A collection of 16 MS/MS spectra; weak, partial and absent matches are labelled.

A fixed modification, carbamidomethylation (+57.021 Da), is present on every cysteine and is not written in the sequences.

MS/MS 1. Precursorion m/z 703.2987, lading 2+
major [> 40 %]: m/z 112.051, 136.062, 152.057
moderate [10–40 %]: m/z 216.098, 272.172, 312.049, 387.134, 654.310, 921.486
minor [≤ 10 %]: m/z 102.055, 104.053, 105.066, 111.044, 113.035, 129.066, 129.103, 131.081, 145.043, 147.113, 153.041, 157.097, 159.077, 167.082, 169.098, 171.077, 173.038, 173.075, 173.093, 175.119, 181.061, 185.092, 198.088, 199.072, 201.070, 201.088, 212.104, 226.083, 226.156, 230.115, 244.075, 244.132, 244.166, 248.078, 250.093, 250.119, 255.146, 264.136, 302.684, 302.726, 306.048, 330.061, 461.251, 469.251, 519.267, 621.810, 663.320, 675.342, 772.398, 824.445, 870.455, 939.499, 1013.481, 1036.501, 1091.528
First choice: no reliable match

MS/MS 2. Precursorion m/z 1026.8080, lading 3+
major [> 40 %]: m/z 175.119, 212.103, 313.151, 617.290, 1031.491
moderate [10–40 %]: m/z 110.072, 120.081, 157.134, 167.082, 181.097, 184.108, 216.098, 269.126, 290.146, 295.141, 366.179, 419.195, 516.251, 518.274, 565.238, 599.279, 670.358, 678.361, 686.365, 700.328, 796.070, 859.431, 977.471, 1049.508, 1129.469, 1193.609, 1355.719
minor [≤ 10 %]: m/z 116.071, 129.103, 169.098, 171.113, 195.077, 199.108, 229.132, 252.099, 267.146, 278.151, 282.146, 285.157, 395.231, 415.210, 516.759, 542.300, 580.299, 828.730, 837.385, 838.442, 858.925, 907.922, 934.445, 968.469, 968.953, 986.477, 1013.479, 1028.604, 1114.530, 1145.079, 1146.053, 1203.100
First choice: VLEGFEQIDRTMELLES[Phospho]YGGGN[Deamidated]GLVDR
Match probability: 35%
Interpreted peaks: 175.119 is y1+; 1031.491 is b9+; 120.081 is immonium F; 290.146 is y2+; 1013.479 is b9-H2O+; 542.300 is y5-NH3+

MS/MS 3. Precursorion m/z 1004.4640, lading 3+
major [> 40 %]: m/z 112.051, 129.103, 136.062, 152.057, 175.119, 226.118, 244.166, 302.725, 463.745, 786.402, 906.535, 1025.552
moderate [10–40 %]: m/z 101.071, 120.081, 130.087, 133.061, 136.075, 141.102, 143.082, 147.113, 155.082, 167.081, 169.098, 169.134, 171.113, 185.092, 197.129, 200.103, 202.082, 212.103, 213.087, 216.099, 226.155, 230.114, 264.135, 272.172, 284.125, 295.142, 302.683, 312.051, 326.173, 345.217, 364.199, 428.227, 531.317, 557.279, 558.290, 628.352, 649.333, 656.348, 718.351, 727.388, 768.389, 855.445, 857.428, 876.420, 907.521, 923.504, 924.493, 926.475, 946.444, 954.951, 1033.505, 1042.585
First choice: RNSAQVAQAVSNASAAQTNSST[Phospho]PTQDTPK with an M+1 precursor
Match probability: 30%
Not ruled out: RNSAQVAQAVSNASAAQTNS[Phospho]STPTQDTPK with an M+1 precursor, probability 20%; RNSAQVAQAVSNASAAQTNSS[Phospho]TPTQDTPK with an M+1 precursor, probability 15%; RNSAQVAQAVSNAS[Phospho]AAQTNSSTPTQDTPK with an M+1 precursor, probability 5%
These differ only in where the modification sits.
Interpreted peaks, taking the likeliest candidate: 244.166 is y2+; 129.103 is y1-H2O+; 786.402 is y7+; 463.745 is b9++; 1025.552 is b10+; 855.445 is b8+; 926.475 is b9+; 147.113 is y1+; 656.348 is b6+; 649.333 is b13++; 557.279 is b5+; 727.388 is b7+; 428.227 is b8++; 364.199 is b7++; 230.114 is ASA internal; 628.352 is a6+; 101.071 is immonium Q; 345.217 is y3+; 226.155 is y2-H2O+; 212.103 is ASA-H2O internal; 130.087 is y1-NH3+; 768.389 is y7-H2O+

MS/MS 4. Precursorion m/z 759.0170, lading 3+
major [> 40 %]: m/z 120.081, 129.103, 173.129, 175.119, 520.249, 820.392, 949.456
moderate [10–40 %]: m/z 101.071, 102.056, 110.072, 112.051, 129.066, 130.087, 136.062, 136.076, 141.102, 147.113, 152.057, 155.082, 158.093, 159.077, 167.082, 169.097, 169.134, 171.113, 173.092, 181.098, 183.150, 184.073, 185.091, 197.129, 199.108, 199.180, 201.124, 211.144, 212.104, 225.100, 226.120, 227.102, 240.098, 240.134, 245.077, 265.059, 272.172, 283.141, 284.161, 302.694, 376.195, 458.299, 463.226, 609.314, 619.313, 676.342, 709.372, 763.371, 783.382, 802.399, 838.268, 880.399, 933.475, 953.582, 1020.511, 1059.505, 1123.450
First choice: DRSDS[Phospho]GASLATLSLGSGVGSGSGR with an M+1 precursor
Match probability: 35%
Not ruled out: DRS[Phospho]DSGASLATLSLGSGVGSGSGR with an M+1 precursor, probability 35%; DRSDSGAS[Phospho]LATLSLGSGVGSGSGR with an M+1 precursor, probability 20%
These differ only in where the modification sits.
Interpreted peaks, taking the likeliest candidate: 820.392 is y10+; 175.119 is y1+; 520.249 is y6+; 676.342 is y8+; 763.371 is y9+; 1020.511 is y12+; 838.268 is b8-H2O+; 158.093 is y1-NH3+; 1123.450 is b11-H2O+; 933.475 is y11+; 463.226 is y5+; 376.195 is y4+; 609.314 is y14-NH3++; 619.313 is y7+

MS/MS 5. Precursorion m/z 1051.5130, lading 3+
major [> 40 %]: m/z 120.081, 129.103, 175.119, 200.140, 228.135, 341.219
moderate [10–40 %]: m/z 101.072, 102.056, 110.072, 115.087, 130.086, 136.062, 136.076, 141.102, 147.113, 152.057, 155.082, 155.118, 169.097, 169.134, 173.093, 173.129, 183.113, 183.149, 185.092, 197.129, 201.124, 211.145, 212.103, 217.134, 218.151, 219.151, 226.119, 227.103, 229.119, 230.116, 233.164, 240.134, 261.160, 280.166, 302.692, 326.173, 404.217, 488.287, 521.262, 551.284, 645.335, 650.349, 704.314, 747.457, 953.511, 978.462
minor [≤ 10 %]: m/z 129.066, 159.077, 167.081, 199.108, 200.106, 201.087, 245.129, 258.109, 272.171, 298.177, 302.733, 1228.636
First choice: NILFVINNPEVYKS[Phospho]PNSNTYIVFGEAK with an M+2 precursor
Match probability: 45%
Not ruled out: NILFVINNPEVY[Phospho]KSPN[Deamidated]SNTYIVFGEAK with an M+1 precursor, probability 10%; NILFVIN[Deamidated]NPEVY[Phospho]KSPNSNTYIVFGEAK with an M+1 precursor, probability 10%; NILFVINNPEVYKSPNSNT[Phospho]YIVFGEAK with an M+2 precursor, probability 10%
Interpreted peaks, taking the likeliest candidate: 120.081 is immonium F; 200.140 is a2+; 129.103 is y1-H2O+; 228.135 is b2+; 341.219 is b3+; 136.076 is immonium Y; 147.113 is y1+; 130.086 is y1-NH3+; 201.124 is y2-NH3+; 326.173 is PEV internal; 551.284 is y5+; 218.151 is y2+; 404.217 is y4+; 650.349 is y6+; 488.287 is b4+; 102.056 is immonium E; 258.109 is GEA internal; 1228.636 is y11+

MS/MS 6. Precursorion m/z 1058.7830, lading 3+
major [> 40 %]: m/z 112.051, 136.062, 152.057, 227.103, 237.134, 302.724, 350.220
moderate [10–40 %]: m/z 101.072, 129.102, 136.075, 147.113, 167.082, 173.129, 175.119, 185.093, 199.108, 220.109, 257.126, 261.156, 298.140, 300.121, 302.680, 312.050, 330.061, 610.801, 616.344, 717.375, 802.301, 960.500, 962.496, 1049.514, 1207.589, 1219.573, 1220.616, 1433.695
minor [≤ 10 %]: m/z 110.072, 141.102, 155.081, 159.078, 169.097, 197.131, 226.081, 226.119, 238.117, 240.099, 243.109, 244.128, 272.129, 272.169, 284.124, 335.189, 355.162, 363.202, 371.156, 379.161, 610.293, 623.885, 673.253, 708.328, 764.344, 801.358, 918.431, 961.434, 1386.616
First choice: VHLVGDS[Phospho]NSNSGSAS[Phospho]PAPEASSSSATGGIQNK with an M+1 precursor
Match probability: 25%
Not ruled out: VHLVGDSNS[Phospho]NSGSAS[Phospho]PAPEASSSSATGGIQNK with an M+1 precursor, probability 20%; VHLVGDSNSNS[Phospho]GSAS[Phospho]PAPEASSSSATGGIQNK with an M+1 precursor, probability 15%; VHLVGDSNSNSGS[Phospho]AS[Phospho]PAPEASSSSATGGIQNK with an M+1 precursor, probability 10%
These differ only in where the modification sits.
Interpreted peaks, taking the likeliest candidate: 237.134 is b2+; 350.220 is b3+; 129.102 is y1-H2O+; 298.140 is APE internal; 717.375 is y7+; 616.344 is y6+; 101.072 is immonium Q; 1207.589 is y13+; 1433.695 is y15+; 147.113 is y1+; 962.496 is y10+; 1049.514 is y11+; 261.156 is y2+; 244.128 is y2-NH3+; 708.328 is y15-H2O++; 110.072 is immonium H

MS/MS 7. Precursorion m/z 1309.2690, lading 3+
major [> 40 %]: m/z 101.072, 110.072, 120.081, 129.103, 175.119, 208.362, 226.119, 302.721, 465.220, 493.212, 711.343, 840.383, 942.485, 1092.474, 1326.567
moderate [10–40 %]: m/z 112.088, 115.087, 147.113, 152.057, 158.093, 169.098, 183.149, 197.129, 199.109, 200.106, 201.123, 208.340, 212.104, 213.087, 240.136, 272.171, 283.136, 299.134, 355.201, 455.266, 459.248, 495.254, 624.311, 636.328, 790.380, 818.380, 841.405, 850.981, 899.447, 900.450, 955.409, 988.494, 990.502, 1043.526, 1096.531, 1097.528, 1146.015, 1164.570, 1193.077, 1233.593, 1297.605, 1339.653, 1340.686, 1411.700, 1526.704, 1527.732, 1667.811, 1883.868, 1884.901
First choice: S[Phospho]ASQHPVEVASSAPLGPQFATQQSLSFHDESFNSTR with an M+1 precursor
Match probability: 65%
Not ruled out: SAS[Phospho]QHPVEVASSAPLGPQFATQQSLSFHDESFNSTR with an M+1 precursor, probability 25%
These differ only in where the modification sits.
Interpreted peaks, taking the likeliest candidate: 175.119 is y1+; 120.081 is immonium F; 493.212 is b5-H3PO4+; 110.072 is immonium H; 1092.474 is y9+; 1326.567 is y11+; 711.343 is y6+; 101.072 is immonium Q; 840.383 is y7+; 226.119 is PQ internal; 169.098 is AP internal; 1297.605 is y23++; 1526.704 is y13+; 1233.593 is b13-H3PO4+; 955.409 is y8+; 624.311 is y5+; 1883.868 is y16+; 197.129 is PV internal; 818.380 is b8-H3PO4+; 201.123 is SL internal; 1667.811 is y31++; 988.494 is b10-H3PO4+; 158.093 is y1-NH3+; 112.088 is immonium R-NH3

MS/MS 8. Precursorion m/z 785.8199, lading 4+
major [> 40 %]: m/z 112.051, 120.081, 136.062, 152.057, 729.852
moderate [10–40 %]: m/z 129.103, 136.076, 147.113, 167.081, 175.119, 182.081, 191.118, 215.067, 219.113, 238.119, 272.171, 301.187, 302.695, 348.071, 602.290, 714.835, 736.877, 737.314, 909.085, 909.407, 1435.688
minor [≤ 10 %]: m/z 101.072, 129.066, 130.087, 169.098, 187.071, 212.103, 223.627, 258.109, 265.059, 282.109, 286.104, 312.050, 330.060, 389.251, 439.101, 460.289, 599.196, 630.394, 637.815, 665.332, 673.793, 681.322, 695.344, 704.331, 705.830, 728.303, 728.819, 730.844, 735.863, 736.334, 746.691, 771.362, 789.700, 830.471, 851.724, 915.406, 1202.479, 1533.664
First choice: FAGDGEEEDGARS[Phospho]VT[Phospho]PSAPSSVTNGDRDR with an M+1 precursor
Match probability: 90%
Mods: phosphorylation on S13 and phosphorylation on T15
Interpreted peaks: 120.081 is immonium F; 729.852 is y14++; 191.118 is a2+; 175.119 is y1+; 219.113 is b2+; 602.290 is y11++; 223.627 is y3++; 681.322 is y13++; 771.362 is y15-H3PO4++; 637.815 is y12++

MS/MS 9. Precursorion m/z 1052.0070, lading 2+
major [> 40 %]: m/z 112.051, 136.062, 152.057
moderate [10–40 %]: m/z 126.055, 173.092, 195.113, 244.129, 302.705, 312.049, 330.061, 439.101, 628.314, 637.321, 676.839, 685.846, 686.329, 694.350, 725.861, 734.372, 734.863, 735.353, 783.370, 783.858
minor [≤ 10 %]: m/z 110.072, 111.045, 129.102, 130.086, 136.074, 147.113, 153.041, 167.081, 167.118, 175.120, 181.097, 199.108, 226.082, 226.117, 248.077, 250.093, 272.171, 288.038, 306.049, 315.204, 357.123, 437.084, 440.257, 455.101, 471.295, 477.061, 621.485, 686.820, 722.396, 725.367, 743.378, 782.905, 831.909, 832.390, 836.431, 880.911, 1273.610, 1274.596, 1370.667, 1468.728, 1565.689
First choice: TAAVPPPPPPSSS[Phospho]NPNAPAPR with an M+1 precursor
Match probability: 60%
Not ruled out: TAAVPPPPPPSS[Phospho]SNPNAPAPR with an M+1 precursor, probability 25%; TAAVPPPPPPS[Phospho]SSNPNAPAPR with an M+1 precursor, probability 15%
These differ only in where the modification sits.
Interpreted peaks, taking the likeliest candidate: 244.129 is b3+; 734.372 is y15-H3PO4++; 637.321 is y13-H3PO4++; 173.092 is b2+; 783.370 is y15++; 685.846 is y14-H3PO4++; 836.431 is y8+; 722.396 is y7+; 272.171 is y2+; 1273.610 is y13-H3PO4+; 175.120 is y1+; 782.905 is y16-H3PO4++; 440.257 is b5+; 226.117 is b3-H2O+; 1565.689 is y15+; 1370.667 is y14-H3PO4+

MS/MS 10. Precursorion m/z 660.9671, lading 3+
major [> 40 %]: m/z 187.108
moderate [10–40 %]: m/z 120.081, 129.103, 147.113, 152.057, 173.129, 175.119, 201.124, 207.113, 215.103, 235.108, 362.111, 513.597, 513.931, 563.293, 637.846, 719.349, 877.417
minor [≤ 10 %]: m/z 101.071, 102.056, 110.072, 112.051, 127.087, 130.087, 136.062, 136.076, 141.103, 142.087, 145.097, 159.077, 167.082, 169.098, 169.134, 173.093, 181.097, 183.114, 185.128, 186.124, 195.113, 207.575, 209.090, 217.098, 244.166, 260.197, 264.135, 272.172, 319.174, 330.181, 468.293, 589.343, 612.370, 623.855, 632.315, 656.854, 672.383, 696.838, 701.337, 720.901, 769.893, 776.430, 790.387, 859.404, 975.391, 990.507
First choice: DVEPPS[Phospho]PTAS[Phospho]KKDAHIK with an M+1 precursor
Match probability: 60%
Not ruled out: DVEPPS[Phospho]PT[Phospho]ASKKDAHIK with an M+1 precursor, probability 20%
These differ only in where the modification sits.
Interpreted peaks, taking the likeliest candidate: 187.108 is a2+; 215.103 is b2+; 129.103 is y1-H2O+; 147.113 is y1+; 362.111 is PPS[Phospho] internal; 102.056 is immonium E; 468.293 is y4+; 110.072 is immonium H; 769.893 is y14-H3PO4++; 130.087 is y1-NH3+; 260.197 is y2+; 589.343 is y11-H3PO4++

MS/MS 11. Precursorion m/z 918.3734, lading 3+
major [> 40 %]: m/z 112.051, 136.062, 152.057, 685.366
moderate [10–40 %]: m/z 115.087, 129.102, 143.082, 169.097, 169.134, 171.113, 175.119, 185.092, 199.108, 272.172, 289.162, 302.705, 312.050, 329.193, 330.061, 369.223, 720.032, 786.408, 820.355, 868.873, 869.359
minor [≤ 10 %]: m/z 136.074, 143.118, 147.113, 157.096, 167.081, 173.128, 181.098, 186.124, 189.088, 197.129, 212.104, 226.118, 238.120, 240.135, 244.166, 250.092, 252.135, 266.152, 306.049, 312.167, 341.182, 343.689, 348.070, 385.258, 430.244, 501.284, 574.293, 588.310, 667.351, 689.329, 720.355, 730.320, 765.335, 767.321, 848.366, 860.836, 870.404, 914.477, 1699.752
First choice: AAAPS[Phospho]WGHEAT[Phospho]PNADSDGATPSATPGR with an M+1 precursor
Match probability: 50%
Not ruled out: AAAPSWGHEAT[Phospho]PNADS[Phospho]DGATPSATPGR with an M+1 precursor, probability 30%; AAAPS[Phospho]WGHEATPNADS[Phospho]DGATPSATPGR with an M+1 precursor, probability 10%
These differ only in where the modification sits.
Interpreted peaks, taking the likeliest candidate: 685.366 is y7+; 175.119 is y1+; 329.193 is y3+; 143.082 is b2+; 115.087 is a2+; 786.408 is y8+; 312.167 is y3-NH3+; 588.310 is y6+; 914.477 is y10+; 240.135 is AAP internal; 667.351 is y7-H2O+; 430.244 is y4+; 501.284 is y5+; 186.124 is a3+

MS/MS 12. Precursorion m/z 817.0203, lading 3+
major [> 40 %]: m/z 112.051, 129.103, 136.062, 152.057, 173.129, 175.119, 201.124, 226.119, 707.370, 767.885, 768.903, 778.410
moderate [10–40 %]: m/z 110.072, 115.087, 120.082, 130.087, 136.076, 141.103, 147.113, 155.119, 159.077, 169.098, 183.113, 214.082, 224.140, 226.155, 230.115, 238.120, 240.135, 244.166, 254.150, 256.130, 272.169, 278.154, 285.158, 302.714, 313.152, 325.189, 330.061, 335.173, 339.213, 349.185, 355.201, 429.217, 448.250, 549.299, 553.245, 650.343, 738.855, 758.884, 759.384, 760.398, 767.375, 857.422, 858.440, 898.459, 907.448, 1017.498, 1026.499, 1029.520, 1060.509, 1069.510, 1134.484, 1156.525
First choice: ISGYDGSRAES[Phospho]VSS[Phospho]IAGTTVSSR with an M+2 precursor
Match probability: 25%
Not ruled out: ISGYDGSRAES[Phospho]VS[Phospho]SIAGTTVSSR with an M+2 precursor, probability 20%; ISGYDGS[Phospho]RAESVS[Phospho]SIAGTTVSSR with an M+2 precursor, probability 15%; ISGYDGS[Phospho]RAESVSS[Phospho]IAGTTVSSR with an M+2 precursor, probability 10%
These differ only in where the modification sits.
Interpreted peaks, taking the likeliest candidate: 707.370 is y7+; 778.410 is y8+; 173.129 is a2+; 175.119 is y1+; 201.124 is b2+; 136.076 is immonium Y; 183.113 is b2-H2O+; 240.135 is b3-H2O+; 760.398 is y8-H2O+; 650.343 is y6+; 349.185 is y3+; 549.299 is y5+; 553.245 is b11-H3PO4++; 448.250 is y4+; 230.115 is AGT internal

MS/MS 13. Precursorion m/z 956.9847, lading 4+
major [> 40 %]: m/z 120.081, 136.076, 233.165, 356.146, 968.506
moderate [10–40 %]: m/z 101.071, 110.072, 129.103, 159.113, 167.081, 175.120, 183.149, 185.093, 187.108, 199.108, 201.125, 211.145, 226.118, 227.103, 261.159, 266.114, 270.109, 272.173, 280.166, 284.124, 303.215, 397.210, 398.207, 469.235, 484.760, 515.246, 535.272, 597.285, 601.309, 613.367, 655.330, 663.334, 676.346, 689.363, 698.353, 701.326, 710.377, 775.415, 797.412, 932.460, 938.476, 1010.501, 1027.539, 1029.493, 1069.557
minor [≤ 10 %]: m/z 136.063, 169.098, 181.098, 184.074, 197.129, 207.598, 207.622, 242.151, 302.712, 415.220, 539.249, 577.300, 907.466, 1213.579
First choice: SVLPT[Phospho]AQTQAVPEEIQLPASPLEQFTPEEVELPR with an M+1 precursor
Match probability: 30%
Not ruled out: SVLPTAQT[Phospho]QAVPEEIQLPASPLEQFTPEEVELPR with an M+1 precursor, probability 15%; S[Phospho]VLPTAQTQAVPEEIQLPASPLEQFTPEEVELPR with an M+1 precursor, probability 10%
These differ only in where the modification sits.
Interpreted peaks, taking the likeliest candidate: 120.081 is immonium F; 968.506 is y8+; 356.146 is PEE internal; 175.120 is y1+; 272.173 is y2+; 187.108 is b2+; 101.071 is immonium Q; 397.210 is AVPE internal; 1069.557 is y9+; 484.760 is y8++; 159.113 is a2+; 710.377 is PEEIQL internal; 613.367 is y5+; 169.098 is b2-H2O+

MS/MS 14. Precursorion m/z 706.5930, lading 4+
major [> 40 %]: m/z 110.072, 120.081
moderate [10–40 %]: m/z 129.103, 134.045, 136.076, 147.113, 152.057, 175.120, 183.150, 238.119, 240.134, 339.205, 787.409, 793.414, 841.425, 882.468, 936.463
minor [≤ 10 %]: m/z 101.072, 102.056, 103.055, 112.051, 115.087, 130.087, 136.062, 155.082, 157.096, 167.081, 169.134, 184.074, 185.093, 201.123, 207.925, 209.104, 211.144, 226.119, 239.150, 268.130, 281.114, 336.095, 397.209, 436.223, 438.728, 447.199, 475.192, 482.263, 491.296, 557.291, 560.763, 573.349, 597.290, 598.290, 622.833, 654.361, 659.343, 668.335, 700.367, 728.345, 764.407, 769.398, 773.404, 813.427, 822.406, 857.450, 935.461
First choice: LGHSEFGLPIQSAAPSTPGT[Phospho]PVDSTFK with an M+2 precursor
Match probability: 45%
Not ruled out: LGHSEFGLPIQSAAPST[Phospho]PGTPVDSTFK with an M+2 precursor, probability 25%; LGHSEFGLPIQSAAPS[Phospho]TPGTPVDSTFK with an M+2 precursor, probability 15%; LGHSEFGLPIQS[Phospho]AAPSTPGTPVDSTFK with an M+2 precursor, probability 5%
These differ only in where the modification sits.
Interpreted peaks, taking the likeliest candidate: 120.081 is immonium F; 110.072 is immonium H; 129.103 is y1-H2O+; 841.425 is b8+; 793.414 is y7+; 147.113 is y1+; 339.205 is PIQ internal; 240.134 is AAP internal; 101.072 is immonium Q; 598.290 is y5+ M+1; 102.056 is immonium E; 597.290 is y5+; 130.087 is y1-NH3+; 438.728 is y8-H3PO4++; 813.427 is a8+; 336.095 is PGT[Phospho] internal; 728.345 is b7+; 397.209 is y7++; 482.263 is y4+

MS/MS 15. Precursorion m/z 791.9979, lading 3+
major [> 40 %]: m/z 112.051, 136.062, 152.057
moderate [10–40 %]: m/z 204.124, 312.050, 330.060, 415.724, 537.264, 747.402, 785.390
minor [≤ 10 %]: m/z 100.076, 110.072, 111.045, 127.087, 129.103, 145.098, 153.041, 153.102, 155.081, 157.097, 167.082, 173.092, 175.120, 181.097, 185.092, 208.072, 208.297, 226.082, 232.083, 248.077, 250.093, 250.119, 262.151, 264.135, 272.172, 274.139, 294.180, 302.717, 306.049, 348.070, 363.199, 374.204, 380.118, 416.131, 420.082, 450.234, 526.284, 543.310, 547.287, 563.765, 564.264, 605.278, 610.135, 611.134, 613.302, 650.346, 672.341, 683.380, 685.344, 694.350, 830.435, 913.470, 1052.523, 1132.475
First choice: ATNTGRTT[Phospho]PSTPT[Phospho]T[Phospho]PLSSTSR
Match probability: 45%
Not ruled out: ATNTGRTT[Phospho]PST[Phospho]PT[Phospho]TPLSSTSR, probability 25%; ATNTGRT[Phospho]TPSTPT[Phospho]T[Phospho]PLSSTSR, probability 15%; ATNTGRT[Phospho]TPST[Phospho]PT[Phospho]TPLSSTSR, probability 5%
These differ only in where the modification sits.
Interpreted peaks, taking the likeliest candidate: 747.402 is y7+; 537.264 is y5+; 785.390 is b8-H3PO4+; 415.724 is y8-H3PO4++; 830.435 is y8-H3PO4+; 145.098 is a2+; 175.120 is y1+; 650.346 is y6+; 173.092 is b2+; 374.204 is y7++; 262.151 is y2+; 450.234 is y4+; 605.278 is y11-H3PO4++; 155.081 is b2-H2O+; 363.199 is y3+

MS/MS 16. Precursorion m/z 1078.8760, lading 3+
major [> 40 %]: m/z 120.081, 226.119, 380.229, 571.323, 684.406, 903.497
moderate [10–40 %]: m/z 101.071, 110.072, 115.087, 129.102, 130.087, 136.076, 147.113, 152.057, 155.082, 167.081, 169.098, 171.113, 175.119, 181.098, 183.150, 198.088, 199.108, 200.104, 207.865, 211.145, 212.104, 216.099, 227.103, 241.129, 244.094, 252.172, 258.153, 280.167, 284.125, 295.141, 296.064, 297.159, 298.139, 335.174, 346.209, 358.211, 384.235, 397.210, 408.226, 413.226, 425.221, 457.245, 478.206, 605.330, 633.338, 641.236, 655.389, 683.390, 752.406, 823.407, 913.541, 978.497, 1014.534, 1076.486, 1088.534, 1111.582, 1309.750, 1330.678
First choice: TRPNTLS[Phospho]PEPGPTPPTSNPAEVTKPPTLTR with an M+1 precursor
Match probability: 85%
Mods: phosphorylation on S7
Interpreted peaks: 684.406 is y6+; 571.323 is y10++; 903.497 is y17++; 175.119 is y1+; 752.406 is b7-H3PO4+; 978.497 is b9-H3PO4+; 913.541 is y8+; 655.389 is y12++; 298.139 is PAE internal; 1309.750 is y12+; 241.129 is b2-NH3+; 284.125 is EPG internal; 258.153 is b2+; 397.210 is TPPT internal; 1076.486 is b9+; 1330.678 is b13-H3PO4+; 683.390 is b6+

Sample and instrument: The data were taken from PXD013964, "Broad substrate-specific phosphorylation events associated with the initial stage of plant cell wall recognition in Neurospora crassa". Species sampled: Neurospora crassa. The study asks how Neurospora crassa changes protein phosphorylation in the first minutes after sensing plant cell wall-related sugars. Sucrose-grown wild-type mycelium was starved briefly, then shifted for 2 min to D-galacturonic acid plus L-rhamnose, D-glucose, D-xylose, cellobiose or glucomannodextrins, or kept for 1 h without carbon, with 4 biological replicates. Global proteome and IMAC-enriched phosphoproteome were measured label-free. Digestion protease: trypsin. MS instrument: Q Exactive.